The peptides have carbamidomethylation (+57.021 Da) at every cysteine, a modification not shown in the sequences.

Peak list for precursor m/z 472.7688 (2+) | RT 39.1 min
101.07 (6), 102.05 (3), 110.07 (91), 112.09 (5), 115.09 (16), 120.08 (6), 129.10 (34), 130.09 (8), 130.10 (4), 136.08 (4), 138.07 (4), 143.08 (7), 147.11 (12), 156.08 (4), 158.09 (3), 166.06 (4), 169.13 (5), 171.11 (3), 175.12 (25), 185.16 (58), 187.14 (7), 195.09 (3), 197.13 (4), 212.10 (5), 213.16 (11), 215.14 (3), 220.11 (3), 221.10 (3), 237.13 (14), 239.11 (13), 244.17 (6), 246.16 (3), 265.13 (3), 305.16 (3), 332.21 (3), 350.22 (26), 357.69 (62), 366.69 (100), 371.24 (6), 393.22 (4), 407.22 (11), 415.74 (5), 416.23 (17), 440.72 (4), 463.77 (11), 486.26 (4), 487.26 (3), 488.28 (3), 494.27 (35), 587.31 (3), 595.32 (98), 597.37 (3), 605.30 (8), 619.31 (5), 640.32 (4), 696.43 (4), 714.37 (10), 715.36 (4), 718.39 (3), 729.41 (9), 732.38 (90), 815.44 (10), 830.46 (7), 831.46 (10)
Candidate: IVHTTAFR (very high)
PTMs: none; Chemical formula: C43H69N13O11; Monoisotopic mass: 943.5240 Da; Intensity explained: 74%; Cleavages seen: 6 of 7; Order taken from the database: A6-F7
Ion assignments:
ion	m/z
y1	175.12
y3	393.22
y4	494.27
y5	595.32
y6	732.38
y6(2+)	366.69
y7(2+)	416.23
b2	213.16
b3	350.22
y1-17	158.09
y2-17	305.16
y6-18	714.37
y6-18(2+)	357.69
y7-18(2+)	407.22
b3-18	332.21
a2	185.16
precursor-18(2+)	463.77
int. HT-18	221.10
int. VH	237.13
int. HT	239.11
H immonium	110.07
R-17 immonium	112.09
F immonium	120.08

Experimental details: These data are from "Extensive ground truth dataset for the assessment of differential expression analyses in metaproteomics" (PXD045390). Protein digestion was performed with trypsin. For these measurements the instrument was Orbitrap Exploris 480 and fragmentation was done by HCD.